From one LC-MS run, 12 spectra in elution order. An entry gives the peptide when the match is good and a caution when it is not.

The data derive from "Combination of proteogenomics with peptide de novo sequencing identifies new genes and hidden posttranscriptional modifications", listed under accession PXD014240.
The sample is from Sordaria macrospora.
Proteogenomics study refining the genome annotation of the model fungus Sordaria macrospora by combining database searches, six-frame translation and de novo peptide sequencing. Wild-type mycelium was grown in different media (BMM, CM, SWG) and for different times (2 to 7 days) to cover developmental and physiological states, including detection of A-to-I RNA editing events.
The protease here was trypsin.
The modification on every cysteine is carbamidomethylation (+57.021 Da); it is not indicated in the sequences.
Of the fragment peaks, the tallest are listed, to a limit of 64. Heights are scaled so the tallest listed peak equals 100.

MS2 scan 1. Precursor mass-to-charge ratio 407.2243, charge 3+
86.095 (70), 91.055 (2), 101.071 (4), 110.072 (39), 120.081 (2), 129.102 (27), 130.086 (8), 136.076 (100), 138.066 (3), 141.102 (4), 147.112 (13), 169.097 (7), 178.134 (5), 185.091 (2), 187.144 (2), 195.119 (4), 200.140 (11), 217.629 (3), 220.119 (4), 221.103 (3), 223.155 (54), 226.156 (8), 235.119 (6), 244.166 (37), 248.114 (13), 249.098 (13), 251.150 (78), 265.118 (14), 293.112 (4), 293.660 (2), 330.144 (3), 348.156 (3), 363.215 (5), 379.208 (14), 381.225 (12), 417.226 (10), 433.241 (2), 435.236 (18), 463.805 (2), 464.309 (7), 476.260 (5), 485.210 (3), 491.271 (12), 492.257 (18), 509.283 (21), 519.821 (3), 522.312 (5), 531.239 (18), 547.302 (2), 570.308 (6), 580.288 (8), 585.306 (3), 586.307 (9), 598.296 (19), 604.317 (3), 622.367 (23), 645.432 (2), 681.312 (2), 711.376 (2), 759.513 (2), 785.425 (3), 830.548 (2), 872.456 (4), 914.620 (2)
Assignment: HIPSYIQHPK (0.99)
Peak assignments:
86.095 70 imm L/I
91.055 2 unassigned
101.071 4 imm Q
110.072 39 imm H
120.081 2 unassigned
129.102 27 y1-H2O
130.086 8 y1-NH3
136.076 100 imm Y
138.066 3 unassigned
141.102 4 unassigned
147.112 13 y1
169.097 7 unassigned
178.134 5 unassigned
185.091 2 internal PS
187.144 2 unassigned
195.119 4 unassigned
200.140 11 unassigned
217.629 3 unassigned
220.119 4 unassigned
221.103 3 unassigned
223.155 54 a2
226.156 8 y2-H2O
235.119 6 internal HP
244.166 37 y2
248.114 13 unassigned
249.098 13 unassigned
251.150 78 b2
265.118 14 unassigned
293.112 4 unassigned
293.660 2 unassigned
330.144 3 internal PSY-H2O
348.156 3 internal PSY
363.215 5 y3-H2O
379.208 14 internal IQH
381.225 12 y3
417.226 10 b4-H2O
433.241 2 unassigned
435.236 18 b4
463.805 2 unassigned
464.309 7 unassigned
476.260 5 y8-H2O 2+
485.210 3 unassigned
491.271 12 y4-H2O
492.257 18 y4-NH3
509.283 21 y4
519.821 3 unassigned
522.312 5 unassigned
531.239 18 unassigned
547.302 2 unassigned
570.308 6 unassigned
580.288 8 b5-H2O
585.306 3 unassigned
586.307 9 unassigned
598.296 19 b5
604.317 3 unassigned
622.367 23 y5
645.432 2 unassigned
681.312 2 unassigned
711.376 2 b6
759.513 2 unassigned
785.425 3 y6
830.548 2 unassigned
872.456 4 y7
914.620 2 unassigned

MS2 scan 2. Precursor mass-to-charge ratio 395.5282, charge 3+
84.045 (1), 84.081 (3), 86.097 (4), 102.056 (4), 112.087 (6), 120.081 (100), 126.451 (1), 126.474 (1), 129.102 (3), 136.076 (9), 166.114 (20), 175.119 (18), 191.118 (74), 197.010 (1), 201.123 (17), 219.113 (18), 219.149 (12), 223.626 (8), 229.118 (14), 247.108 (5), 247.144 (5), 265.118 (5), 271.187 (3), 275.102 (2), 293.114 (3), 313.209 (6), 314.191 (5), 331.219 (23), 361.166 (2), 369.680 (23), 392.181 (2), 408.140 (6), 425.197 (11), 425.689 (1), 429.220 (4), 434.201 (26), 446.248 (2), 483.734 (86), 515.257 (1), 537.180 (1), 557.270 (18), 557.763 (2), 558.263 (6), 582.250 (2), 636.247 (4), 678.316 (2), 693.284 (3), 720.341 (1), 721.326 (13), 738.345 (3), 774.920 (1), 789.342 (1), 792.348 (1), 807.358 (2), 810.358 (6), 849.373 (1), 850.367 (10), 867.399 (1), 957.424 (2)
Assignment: AFVEYEDRR (0.99)
Peak assignments:
84.045 1 imm E-H2O
84.081 3 unassigned
86.097 4 unassigned
102.056 4 imm E
112.087 6 imm R-NH3
120.081 100 imm F
126.451 1 unassigned
126.474 1 unassigned
129.102 3 unassigned
136.076 9 imm Y
166.114 20 y2 2+
175.119 18 y1
191.118 74 a2
197.010 1 unassigned
201.123 17 internal VE-CO
219.113 18 b2
219.149 12 internal FV-CO
223.626 8 y3 2+
229.118 14 internal VE
247.108 5 unassigned
247.144 5 internal FV
265.118 5 internal EY-CO
271.187 3 unassigned
275.102 2 internal EY-H2O
293.114 3 internal EY
313.209 6 y2-H2O
314.191 5 y2-NH3
331.219 23 y2
361.166 2 y5-NH3 2+
369.680 23 y5 2+
392.181 2 internal VEY
408.140 6 internal YED
425.197 11 y6-H2O 2+
425.689 1 y6-NH3 2+
429.220 4 unassigned
434.201 26 y6 2+
446.248 2 y3
483.734 86 y7 2+
515.257 1 unassigned
537.180 1 internal EYED
557.270 18 y8 2+
557.763 2 unassigned
558.263 6 y4-NH3
582.250 2 unassigned
636.247 4 unassigned
678.316 2 unassigned
693.284 3 unassigned
720.341 1 y5-H2O
721.326 13 b6-H2O
738.345 3 y5
774.920 1 unassigned
789.342 1 unassigned
792.348 1 unassigned
807.358 2 unassigned
810.358 6 unassigned
849.373 1 unassigned
850.367 10 y6-NH3
867.399 1 y6
957.424 2 unassigned

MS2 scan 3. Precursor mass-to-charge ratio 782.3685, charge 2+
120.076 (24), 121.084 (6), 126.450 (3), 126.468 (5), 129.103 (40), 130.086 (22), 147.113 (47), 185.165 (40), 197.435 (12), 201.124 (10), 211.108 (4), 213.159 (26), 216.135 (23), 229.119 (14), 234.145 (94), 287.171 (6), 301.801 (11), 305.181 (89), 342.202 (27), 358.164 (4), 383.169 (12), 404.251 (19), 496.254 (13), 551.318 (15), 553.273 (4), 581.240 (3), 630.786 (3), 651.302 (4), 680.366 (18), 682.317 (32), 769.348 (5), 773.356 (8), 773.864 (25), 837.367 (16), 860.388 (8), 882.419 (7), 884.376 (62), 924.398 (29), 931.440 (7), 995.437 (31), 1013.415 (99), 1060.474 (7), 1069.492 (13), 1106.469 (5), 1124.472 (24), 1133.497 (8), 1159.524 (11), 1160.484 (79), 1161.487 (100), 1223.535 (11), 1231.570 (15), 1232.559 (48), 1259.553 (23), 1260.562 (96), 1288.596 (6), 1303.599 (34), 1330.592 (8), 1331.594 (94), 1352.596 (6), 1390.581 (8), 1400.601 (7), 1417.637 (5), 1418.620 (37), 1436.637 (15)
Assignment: RN(-nh3)ELGESDEFVASK (0.70)
Peak assignments:
120.076 24 unassigned
121.084 6 unassigned
126.450 3 unassigned
126.468 5 unassigned
129.103 40 y1-H2O
130.086 22 y1-NH3
147.113 47 y1
185.165 40 unassigned
197.435 12 unassigned
201.124 10 unassigned
211.108 4 unassigned
213.159 26 unassigned
216.135 23 y2-H2O
229.119 14 unassigned
234.145 94 y2
287.171 6 y3-H2O
301.801 11 unassigned
305.181 89 y3
342.202 27 unassigned
358.164 4 unassigned
383.169 12 b3
404.251 19 y4
496.254 13 b4
551.318 15 y5
553.273 4 b5
581.240 3 unassigned
630.786 3 unassigned
651.302 4 unassigned
680.366 18 y6
682.317 32 b6
769.348 5 b7
773.356 8 precursor-H2O 2+
773.864 25 precursor-NH3 2+
837.367 16 unassigned
860.388 8 unassigned
882.419 7 y8
884.376 62 b8
924.398 29 unassigned
931.440 7 unassigned
995.437 31 unassigned
1013.415 99 b9
1060.474 7 unassigned
1069.492 13 unassigned
1106.469 5 unassigned
1124.472 24 unassigned
1133.497 8 unassigned
1159.524 11 unassigned
1160.484 79 b10
1161.487 100 b10 13C
1223.535 11 unassigned
1231.570 15 unassigned
1232.559 48 unassigned
1259.553 23 b11
1260.562 96 unassigned
1288.596 6 unassigned
1303.599 34 unassigned
1330.592 8 b12
1331.594 94 unassigned
1352.596 6 unassigned
1390.581 8 unassigned
1400.601 7 b13-NH3
1417.637 5 b13
1418.620 37 unassigned
1436.637 15 unassigned

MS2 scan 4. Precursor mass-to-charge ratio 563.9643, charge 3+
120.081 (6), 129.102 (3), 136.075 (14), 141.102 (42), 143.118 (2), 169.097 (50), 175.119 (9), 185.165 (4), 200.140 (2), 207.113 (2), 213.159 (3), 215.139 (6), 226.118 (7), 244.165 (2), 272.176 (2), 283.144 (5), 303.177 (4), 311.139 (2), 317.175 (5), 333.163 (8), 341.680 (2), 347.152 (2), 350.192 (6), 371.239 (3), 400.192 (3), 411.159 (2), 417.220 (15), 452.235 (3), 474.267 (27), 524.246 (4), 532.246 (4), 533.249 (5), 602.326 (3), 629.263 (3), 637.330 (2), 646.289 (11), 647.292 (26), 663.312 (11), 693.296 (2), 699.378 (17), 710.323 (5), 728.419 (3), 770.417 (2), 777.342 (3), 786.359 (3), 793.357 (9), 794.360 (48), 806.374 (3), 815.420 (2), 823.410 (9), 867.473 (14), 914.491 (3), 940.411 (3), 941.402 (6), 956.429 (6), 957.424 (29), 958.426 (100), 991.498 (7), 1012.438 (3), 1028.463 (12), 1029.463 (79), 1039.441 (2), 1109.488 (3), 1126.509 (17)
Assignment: WLDTHGIPAPQPTTR (0.90)
Peak assignments:
120.081 6 unassigned
129.102 3 unassigned
136.075 14 unassigned
141.102 42 unassigned
143.118 2 unassigned
169.097 50 unassigned
175.119 9 y1
185.165 4 unassigned
200.140 2 unassigned
207.113 2 unassigned
213.159 3 unassigned
215.139 6 unassigned
226.118 7 unassigned
244.165 2 unassigned
272.176 2 a2
283.144 5 unassigned
303.177 4 unassigned
311.139 2 unassigned
317.175 5 unassigned
333.163 8 unassigned
341.680 2 y6-NH3 2+
347.152 2 unassigned
350.192 6 y6 2+
371.239 3 unassigned
400.192 3 unassigned
411.159 2 unassigned
417.220 15 unassigned
452.235 3 unassigned
474.267 27 y4
524.246 4 unassigned
532.246 4 unassigned
533.249 5 unassigned
602.326 3 y5
629.263 3 unassigned
637.330 2 unassigned
646.289 11 unassigned
647.292 26 unassigned
663.312 11 unassigned
693.296 2 unassigned
699.378 17 y6
710.323 5 b6
728.419 3 unassigned
770.417 2 y7
777.342 3 unassigned
786.359 3 unassigned
793.357 9 unassigned
794.360 48 unassigned
806.374 3 unassigned
815.420 2 unassigned
823.410 9 b7
867.473 14 y8
914.491 3 unassigned
940.411 3 unassigned
941.402 6 unassigned
956.429 6 unassigned
957.424 29 unassigned
958.426 100 unassigned
991.498 7 b9
1012.438 3 unassigned
1028.463 12 unassigned
1029.463 79 unassigned
1039.441 2 unassigned
1109.488 3 unassigned
1126.509 17 unassigned

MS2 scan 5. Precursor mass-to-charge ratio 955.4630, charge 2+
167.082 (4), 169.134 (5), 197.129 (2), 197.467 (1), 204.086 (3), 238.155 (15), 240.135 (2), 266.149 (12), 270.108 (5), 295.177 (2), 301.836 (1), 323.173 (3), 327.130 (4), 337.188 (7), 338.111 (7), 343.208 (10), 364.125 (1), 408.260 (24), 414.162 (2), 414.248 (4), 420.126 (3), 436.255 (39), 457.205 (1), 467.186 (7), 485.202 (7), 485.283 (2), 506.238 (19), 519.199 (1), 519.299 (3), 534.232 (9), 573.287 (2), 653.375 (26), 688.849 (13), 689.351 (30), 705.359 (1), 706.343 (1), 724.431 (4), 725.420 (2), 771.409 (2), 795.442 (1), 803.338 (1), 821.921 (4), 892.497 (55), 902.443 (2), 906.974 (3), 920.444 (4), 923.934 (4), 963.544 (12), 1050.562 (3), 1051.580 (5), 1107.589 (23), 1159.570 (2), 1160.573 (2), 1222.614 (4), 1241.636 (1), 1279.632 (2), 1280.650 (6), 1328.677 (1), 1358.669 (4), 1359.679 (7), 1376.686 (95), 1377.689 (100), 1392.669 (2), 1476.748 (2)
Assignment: LGS(ph)PVPGDGSAPAAPAAAPAR (0.95)
Peak assignments:
167.082 4 unassigned
169.134 5 internal PV-CO
197.129 2 internal PV
197.467 1 unassigned
204.086 3 unassigned
238.155 15 unassigned
240.135 2 b3-H3PO4
266.149 12 unassigned
270.108 5 internal PGD
295.177 2 unassigned
301.836 1 unassigned
323.173 3 unassigned
327.130 4 internal PGDG
337.188 7 b4-H3PO4
338.111 7 b3
343.208 10 y3
364.125 1 internal S(ph)PV
408.260 24 unassigned
414.162 2 internal PGDGS
414.248 4 y4
420.126 3 unassigned
436.255 39 b5-H3PO4
457.205 1 unassigned
467.186 7 unassigned
485.202 7 internal PGDGSA
485.283 2 y5
506.238 19 a5
519.199 1 unassigned
519.299 3 unassigned
534.232 9 b5
573.287 2 unassigned
653.375 26 y7
688.849 13 y16 2+
689.351 30 unassigned
705.359 1 b8-H3PO4
706.343 1 unassigned
724.431 4 unassigned
725.420 2 unassigned
771.409 2 unassigned
795.442 1 y9
803.338 1 b8
821.921 4 unassigned
892.497 55 y10
902.443 2 unassigned
906.974 3 unassigned
920.444 4 b11-H3PO4
923.934 4 unassigned
963.544 12 y11
1050.562 3 y12
1051.580 5 unassigned
1107.589 23 y13
1159.570 2 b14-H3PO4
1160.573 2 b14-H3PO4 13C
1222.614 4 y14
1241.636 1 unassigned
1279.632 2 y15
1280.650 6 unassigned
1328.677 1 unassigned
1358.669 4 y16-H2O
1359.679 7 y16-NH3
1376.686 95 y16
1377.689 100 y16 13C
1392.669 2 unassigned
1476.748 2 unassigned

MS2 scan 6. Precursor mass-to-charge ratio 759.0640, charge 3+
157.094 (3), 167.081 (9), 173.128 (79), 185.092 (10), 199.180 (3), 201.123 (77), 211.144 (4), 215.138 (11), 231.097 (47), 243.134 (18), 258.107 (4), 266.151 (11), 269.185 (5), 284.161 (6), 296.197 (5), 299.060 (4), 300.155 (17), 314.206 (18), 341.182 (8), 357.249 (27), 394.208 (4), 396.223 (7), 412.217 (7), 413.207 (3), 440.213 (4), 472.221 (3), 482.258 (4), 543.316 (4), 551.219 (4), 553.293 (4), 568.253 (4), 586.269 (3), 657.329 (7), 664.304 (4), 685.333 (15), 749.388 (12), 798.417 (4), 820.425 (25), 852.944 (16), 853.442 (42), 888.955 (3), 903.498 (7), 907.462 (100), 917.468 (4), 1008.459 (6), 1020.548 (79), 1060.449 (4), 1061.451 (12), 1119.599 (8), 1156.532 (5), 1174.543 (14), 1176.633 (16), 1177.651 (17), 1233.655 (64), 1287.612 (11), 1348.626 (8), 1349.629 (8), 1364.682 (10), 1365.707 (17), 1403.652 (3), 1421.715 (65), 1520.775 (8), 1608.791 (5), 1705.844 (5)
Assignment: SLLEGAPSVGMGGVISAN(-nh3)GTHPLK (0.70)
Peak assignments:
157.094 3 unassigned
167.081 9 internal PS-H2O
173.128 79 a2
185.092 10 internal PS
199.180 3 unassigned
201.123 77 b2
211.144 4 internal PL
215.138 11 internal LE-CO
231.097 47 unassigned
243.134 18 internal LE
258.107 4 internal EGA
266.151 11 internal PSV-H2O
269.185 5 unassigned
284.161 6 internal PSV
296.197 5 b3-H2O
299.060 4 unassigned
300.155 17 internal LEG
314.206 18 b3
341.182 8 internal PSVG
357.249 27 y3
394.208 4 unassigned
396.223 7 unassigned
412.217 7 unassigned
413.207 3 unassigned
440.213 4 unassigned
472.221 3 internal PSVGM
482.258 4 b5-H2O
543.316 4 unassigned
551.219 4 unassigned
553.293 4 b6-H2O
568.253 4 unassigned
586.269 3 unassigned
657.329 7 unassigned
664.304 4 unassigned
685.333 15 unassigned
749.388 12 y7
798.417 4 unassigned
820.425 25 y8
852.944 16 y18 2+
853.442 42 unassigned
888.955 3 unassigned
903.498 7 unassigned
907.462 100 y9
917.468 4 unassigned
1008.459 6 unassigned
1020.548 79 y10
1060.449 4 unassigned
1061.451 12 unassigned
1119.599 8 y11
1156.532 5 unassigned
1174.543 14 unassigned
1176.633 16 y12
1177.651 17 unassigned
1233.655 64 y13
1287.612 11 unassigned
1348.626 8 unassigned
1349.629 8 unassigned
1364.682 10 y14
1365.707 17 unassigned
1403.652 3 unassigned
1421.715 65 y15
1520.775 8 y16
1608.791 5 unassigned
1705.844 5 unassigned

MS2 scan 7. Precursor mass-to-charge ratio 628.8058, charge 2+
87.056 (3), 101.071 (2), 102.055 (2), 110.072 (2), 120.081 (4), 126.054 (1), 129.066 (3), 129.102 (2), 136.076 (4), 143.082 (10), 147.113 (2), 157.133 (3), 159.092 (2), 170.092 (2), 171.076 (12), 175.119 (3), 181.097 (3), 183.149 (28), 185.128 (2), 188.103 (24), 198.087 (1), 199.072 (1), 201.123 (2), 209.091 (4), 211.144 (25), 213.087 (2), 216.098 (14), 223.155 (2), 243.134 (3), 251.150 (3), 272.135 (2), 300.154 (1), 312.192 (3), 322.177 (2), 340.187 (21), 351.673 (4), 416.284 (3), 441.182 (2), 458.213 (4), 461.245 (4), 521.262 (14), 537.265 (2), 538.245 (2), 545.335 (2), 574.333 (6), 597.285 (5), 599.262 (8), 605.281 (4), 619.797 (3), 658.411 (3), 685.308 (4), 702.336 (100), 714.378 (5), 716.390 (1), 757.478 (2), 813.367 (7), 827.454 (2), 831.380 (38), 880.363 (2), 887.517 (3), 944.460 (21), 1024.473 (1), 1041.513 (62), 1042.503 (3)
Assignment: NTPLEPFWD(-h2o)R (0.90)
Peak assignments:
87.056 3 a1
101.071 2 unassigned
102.055 2 imm E
110.072 2 unassigned
120.081 4 imm F
126.054 1 unassigned
129.066 3 unassigned
129.102 2 unassigned
136.076 4 unassigned
143.082 10 unassigned
147.113 2 unassigned
157.133 3 unassigned
159.092 2 imm W
170.092 2 unassigned
171.076 12 unassigned
175.119 3 y1
181.097 3 unassigned
183.149 28 internal PL-CO
185.128 2 unassigned
188.103 24 a2
198.087 1 b2-H2O
199.072 1 b2-NH3
201.123 2 unassigned
209.091 4 unassigned
211.144 25 internal PL
213.087 2 unassigned
216.098 14 b2
223.155 2 unassigned
243.134 3 internal LE
251.150 3 unassigned
272.135 2 y2
300.154 1 unassigned
312.192 3 internal TPL
322.177 2 internal PLE-H2O
340.187 21 internal PLE
351.673 4 y5 2+
416.284 3 unassigned
441.182 2 unassigned
458.213 4 y3
461.245 4 unassigned
521.262 14 y8 2+
537.265 2 b5-H2O
538.245 2 b5-NH3
545.335 2 unassigned
574.333 6 unassigned
597.285 5 unassigned
599.262 8 unassigned
605.281 4 y4
619.797 3 precursor-H2O 2+
658.411 3 unassigned
685.308 4 y5-NH3
702.336 100 y5
714.378 5 unassigned
716.390 1 unassigned
757.478 2 unassigned
813.367 7 y6-H2O
827.454 2 unassigned
831.380 38 y6
880.363 2 unassigned
887.517 3 unassigned
944.460 21 y7
1024.473 1 unassigned
1041.513 62 y8
1042.503 3 unassigned

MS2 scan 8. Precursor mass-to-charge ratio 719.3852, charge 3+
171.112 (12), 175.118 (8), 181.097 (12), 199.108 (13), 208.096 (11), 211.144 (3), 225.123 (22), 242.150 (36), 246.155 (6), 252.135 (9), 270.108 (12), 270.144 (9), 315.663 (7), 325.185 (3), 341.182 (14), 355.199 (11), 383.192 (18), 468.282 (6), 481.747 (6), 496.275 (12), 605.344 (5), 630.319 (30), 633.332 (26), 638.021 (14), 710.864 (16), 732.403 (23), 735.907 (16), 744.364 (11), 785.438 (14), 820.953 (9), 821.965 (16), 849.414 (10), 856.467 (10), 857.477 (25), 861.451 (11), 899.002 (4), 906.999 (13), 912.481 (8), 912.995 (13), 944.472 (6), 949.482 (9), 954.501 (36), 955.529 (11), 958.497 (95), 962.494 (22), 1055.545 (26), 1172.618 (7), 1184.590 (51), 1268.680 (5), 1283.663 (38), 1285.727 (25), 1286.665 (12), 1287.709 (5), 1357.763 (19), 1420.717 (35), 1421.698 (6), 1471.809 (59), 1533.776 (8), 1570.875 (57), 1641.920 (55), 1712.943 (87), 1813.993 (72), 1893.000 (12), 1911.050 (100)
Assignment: GGMPTAAVNAPLILPEEYRR as its M+1 isotope (0.90)
Peak assignments:
171.112 12 unassigned
175.118 8 y1
181.097 12 unassigned
199.108 13 unassigned
208.096 11 unassigned
211.144 3 unassigned
225.123 22 unassigned
242.150 36 unassigned
246.155 6 unassigned
252.135 9 unassigned
270.108 12 unassigned
270.144 9 unassigned
315.663 7 unassigned
325.185 3 unassigned
341.182 14 unassigned
355.199 11 unassigned
383.192 18 unassigned
468.282 6 unassigned
481.747 6 y7 2+
496.275 12 unassigned
605.344 5 unassigned
630.319 30 unassigned
633.332 26 unassigned
638.021 14 unassigned
710.864 16 unassigned
732.403 23 unassigned
735.907 16 y12 2+
744.364 11 unassigned
785.438 14 y13 2+
820.953 9 y14 2+
821.965 16 unassigned
849.414 10 y6
856.467 10 y15 2+
857.477 25 unassigned
861.451 11 unassigned
899.002 4 unassigned
906.999 13 y16 2+
912.481 8 unassigned
912.995 13 unassigned
944.472 6 unassigned
949.482 9 unassigned
954.501 36 unassigned
955.529 11 y17 2+
958.497 95 unassigned
962.494 22 y7
1055.545 26 unassigned
1172.618 7 unassigned
1184.590 51 unassigned
1268.680 5 y10-NH3
1283.663 38 unassigned
1285.727 25 y10
1286.665 12 unassigned
1287.709 5 unassigned
1357.763 19 unassigned
1420.717 35 unassigned
1421.698 6 unassigned
1471.809 59 unassigned
1533.776 8 unassigned
1570.875 57 unassigned
1641.920 55 unassigned
1712.943 87 unassigned
1813.993 72 unassigned
1893.000 12 y17-NH3
1911.050 100 unassigned

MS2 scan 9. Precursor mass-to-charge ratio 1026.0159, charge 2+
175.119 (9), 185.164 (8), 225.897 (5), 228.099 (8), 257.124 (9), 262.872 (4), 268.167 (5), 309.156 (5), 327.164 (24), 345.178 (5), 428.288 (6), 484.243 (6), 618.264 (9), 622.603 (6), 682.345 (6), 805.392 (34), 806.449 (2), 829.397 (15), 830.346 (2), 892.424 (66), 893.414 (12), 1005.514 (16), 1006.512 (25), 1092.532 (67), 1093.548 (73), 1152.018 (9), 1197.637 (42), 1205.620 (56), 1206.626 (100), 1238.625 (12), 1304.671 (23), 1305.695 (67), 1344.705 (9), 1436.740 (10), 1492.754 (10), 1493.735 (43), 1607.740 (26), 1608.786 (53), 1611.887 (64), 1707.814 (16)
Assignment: ASSVVDGMVLSLSGLW(diox)GGQR (0.35)
Peak assignments:
175.119 9 y1
185.164 8 unassigned
225.897 5 unassigned
228.099 8 b3-H2O
257.124 9 unassigned
262.872 4 unassigned
268.167 5 unassigned
309.156 5 unassigned
327.164 24 b4-H2O
345.178 5 b4
428.288 6 unassigned
484.243 6 unassigned
618.264 9 y5-NH3
622.603 6 unassigned
682.345 6 unassigned
805.392 34 y7
806.449 2 unassigned
829.397 15 unassigned
830.346 2 unassigned
892.424 66 y8
893.414 12 unassigned
1005.514 16 y9
1006.512 25 unassigned
1092.532 67 y10
1093.548 73 unassigned
1152.018 9 unassigned
1197.637 42 unassigned
1205.620 56 y11
1206.626 100 unassigned
1238.625 12 unassigned
1304.671 23 y12
1305.695 67 unassigned
1344.705 9 unassigned
1436.740 10 unassigned
1492.754 10 y14
1493.735 43 unassigned
1607.740 26 unassigned
1608.786 53 unassigned
1611.887 64 unassigned
1707.814 16 unassigned

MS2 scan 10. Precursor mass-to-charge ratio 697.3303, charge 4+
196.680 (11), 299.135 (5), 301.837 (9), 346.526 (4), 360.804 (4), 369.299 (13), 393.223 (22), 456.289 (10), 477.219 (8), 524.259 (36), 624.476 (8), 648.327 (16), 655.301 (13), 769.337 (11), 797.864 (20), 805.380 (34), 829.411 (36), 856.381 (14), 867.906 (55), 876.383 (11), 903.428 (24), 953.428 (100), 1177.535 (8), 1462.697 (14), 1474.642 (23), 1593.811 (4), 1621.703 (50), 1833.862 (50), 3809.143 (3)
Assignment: none found

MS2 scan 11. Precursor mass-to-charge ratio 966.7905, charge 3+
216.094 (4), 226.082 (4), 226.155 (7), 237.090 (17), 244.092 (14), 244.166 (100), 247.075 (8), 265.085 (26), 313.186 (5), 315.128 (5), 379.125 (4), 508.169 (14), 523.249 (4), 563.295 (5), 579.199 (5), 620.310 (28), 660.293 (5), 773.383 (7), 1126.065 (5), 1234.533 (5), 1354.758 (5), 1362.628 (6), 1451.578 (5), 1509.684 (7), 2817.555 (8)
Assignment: M(diox)TNEAAQLVITWFKDETDIWDDPK (0.40)
Peak assignments:
216.094 4 unassigned
226.082 4 internal NE-H2O
226.155 7 y2-H2O
237.090 17 a2
244.092 14 internal NE
244.166 100 y2
247.075 8 b2-H2O
265.085 26 b2
313.186 5 internal AQL
315.128 5 internal NEA
379.125 4 b3
508.169 14 b4
523.249 4 unassigned
563.295 5 internal TWFK
579.199 5 b5
620.310 28 unassigned
660.293 5 y5
773.383 7 y6
1126.065 5 unassigned
1234.533 5 unassigned
1354.758 5 unassigned
1362.628 6 unassigned
1451.578 5 unassigned
1509.684 7 unassigned
2817.555 8 unassigned

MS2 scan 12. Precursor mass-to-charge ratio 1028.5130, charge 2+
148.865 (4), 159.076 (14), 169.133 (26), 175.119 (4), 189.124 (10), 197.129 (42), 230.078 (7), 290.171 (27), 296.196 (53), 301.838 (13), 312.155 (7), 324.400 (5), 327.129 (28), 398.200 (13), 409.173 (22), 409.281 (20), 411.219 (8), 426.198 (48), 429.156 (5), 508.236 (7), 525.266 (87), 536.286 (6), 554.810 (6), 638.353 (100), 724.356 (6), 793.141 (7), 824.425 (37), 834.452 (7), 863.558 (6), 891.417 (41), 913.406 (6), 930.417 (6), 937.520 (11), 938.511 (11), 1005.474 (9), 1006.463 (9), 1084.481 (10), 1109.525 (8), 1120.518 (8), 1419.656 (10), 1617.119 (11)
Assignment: NDPVVLWLNGGPGCSSLTGL (0.99)
Peak assignments:
148.865 4 unassigned
159.076 14 internal TG
169.133 26 internal PV-CO
175.119 4 unassigned
189.124 10 y2
197.129 42 internal PV
230.078 7 b2
290.171 27 y3
296.196 53 internal PVV
301.838 13 unassigned
312.155 7 internal DPV
324.400 5 unassigned
327.129 28 b3
398.200 13 unassigned
409.173 22 b4-NH3
409.281 20 internal PVVL
411.219 8 unassigned
426.198 48 b4
429.156 5 unassigned
508.236 7 b5-NH3
525.266 87 b5
536.286 6 unassigned
554.810 6 unassigned
638.353 100 b6
724.356 6 unassigned
793.141 7 unassigned
824.425 37 b7
834.452 7 unassigned
863.558 6 unassigned
891.417 41 y9
913.406 6 unassigned
930.417 6 y10-H2O
937.520 11 b8
938.511 11 unassigned
1005.474 9 y11
1006.463 9 unassigned
1084.481 10 unassigned
1109.525 8 unassigned
1120.518 8 unassigned
1419.656 10 unassigned
1617.119 11 unassigned